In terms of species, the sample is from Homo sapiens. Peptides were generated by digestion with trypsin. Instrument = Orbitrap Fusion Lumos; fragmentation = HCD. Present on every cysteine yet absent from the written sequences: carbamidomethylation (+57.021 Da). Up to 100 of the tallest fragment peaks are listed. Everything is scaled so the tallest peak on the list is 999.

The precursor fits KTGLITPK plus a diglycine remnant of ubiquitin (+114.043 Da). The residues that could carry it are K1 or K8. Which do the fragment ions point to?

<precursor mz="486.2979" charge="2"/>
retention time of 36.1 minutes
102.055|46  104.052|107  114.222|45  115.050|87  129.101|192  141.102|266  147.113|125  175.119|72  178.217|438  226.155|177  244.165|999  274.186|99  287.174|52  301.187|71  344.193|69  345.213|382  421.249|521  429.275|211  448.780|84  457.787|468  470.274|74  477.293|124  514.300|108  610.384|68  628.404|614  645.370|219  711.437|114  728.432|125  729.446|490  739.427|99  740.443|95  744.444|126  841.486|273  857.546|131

The position is K1, as in K[GG]TGLITPK. ion(s): y2 at 244.165, y6 at 628.404 and y7 at 729.446 | fits: K1 | does not fit: K8.

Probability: 0.99
Ions assigned: 244.165 -> y2, 628.404 -> y6, 729.446 -> y7, 345.213 -> y3, 129.101 -> y1-H2O, 226.155 -> y2-H2O, 147.113 -> y1, 728.432 -> b6, 477.293 -> precursor-H2O²⁺, 711.437 -> y7-H2O, 514.300 -> b4, 344.193 -> b2